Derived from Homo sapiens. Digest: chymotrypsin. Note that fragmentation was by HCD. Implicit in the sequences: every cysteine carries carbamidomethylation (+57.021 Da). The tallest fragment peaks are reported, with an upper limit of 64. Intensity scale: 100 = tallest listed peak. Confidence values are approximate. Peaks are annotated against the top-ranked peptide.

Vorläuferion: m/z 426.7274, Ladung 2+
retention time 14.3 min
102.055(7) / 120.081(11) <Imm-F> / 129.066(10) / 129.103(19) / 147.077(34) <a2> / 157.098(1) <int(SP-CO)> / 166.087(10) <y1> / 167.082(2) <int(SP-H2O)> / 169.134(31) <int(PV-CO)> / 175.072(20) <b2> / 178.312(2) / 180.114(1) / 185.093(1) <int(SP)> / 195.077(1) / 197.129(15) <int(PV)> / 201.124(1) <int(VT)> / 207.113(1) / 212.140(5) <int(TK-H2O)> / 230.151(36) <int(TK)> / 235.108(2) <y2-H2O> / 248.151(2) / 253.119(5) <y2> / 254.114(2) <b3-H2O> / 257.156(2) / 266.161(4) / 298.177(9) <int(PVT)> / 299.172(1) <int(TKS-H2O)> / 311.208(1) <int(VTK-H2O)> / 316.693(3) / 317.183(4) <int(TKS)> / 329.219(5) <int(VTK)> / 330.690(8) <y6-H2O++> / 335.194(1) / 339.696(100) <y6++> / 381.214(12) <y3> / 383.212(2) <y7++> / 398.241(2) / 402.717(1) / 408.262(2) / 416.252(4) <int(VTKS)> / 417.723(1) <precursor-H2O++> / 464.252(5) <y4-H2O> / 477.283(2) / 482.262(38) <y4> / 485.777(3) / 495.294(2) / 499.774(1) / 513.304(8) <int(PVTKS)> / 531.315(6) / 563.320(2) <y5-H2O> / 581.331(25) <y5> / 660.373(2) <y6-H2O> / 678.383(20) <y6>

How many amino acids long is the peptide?
Length: 8 residues.

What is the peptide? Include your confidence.
SSPVTKSF
Confidence: 0.99

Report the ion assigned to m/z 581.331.
m/z 581.331 is due to y5, that is, the last 5 residues (VTKSF), charge 1+.

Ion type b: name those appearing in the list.
b2.

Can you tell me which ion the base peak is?
m/z 339.696 is identified as y6++, representing the last 6 residues (PVTKSF), charge 2+.